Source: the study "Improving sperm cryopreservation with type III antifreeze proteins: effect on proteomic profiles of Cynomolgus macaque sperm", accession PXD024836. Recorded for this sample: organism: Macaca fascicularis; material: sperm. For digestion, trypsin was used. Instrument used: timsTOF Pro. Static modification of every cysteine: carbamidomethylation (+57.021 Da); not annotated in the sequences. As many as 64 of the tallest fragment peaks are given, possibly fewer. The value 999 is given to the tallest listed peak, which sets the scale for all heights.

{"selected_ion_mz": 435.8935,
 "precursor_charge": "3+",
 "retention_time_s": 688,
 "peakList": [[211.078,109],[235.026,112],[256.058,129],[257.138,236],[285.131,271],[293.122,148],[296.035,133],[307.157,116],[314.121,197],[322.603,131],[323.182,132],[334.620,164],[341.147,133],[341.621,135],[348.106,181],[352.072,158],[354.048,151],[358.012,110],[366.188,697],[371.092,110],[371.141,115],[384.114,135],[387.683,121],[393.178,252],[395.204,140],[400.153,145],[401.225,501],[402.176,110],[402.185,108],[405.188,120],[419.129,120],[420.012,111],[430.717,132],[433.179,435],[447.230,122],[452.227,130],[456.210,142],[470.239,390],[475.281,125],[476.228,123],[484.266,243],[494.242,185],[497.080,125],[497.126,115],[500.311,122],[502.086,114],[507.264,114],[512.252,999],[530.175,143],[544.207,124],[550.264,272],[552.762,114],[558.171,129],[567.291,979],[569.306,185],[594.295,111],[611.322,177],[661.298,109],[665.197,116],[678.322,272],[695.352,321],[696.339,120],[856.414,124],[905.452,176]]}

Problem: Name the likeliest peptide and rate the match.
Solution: HFVQVQPSHAR
Match confidence: very high, 99%

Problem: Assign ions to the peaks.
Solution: 257.138 a2 | 285.131 b2 | 366.188 b3-H2O | 452.227 y4-H2O | 470.239 y4 | 494.242 b4-H2O | 512.252 b4 | 550.264 y5-NH3 | 567.291 y5 | 594.295 b5-NH3 | 611.322 b5 | 678.322 y6-NH3 | 695.352 y6 | 905.452 b8-H2O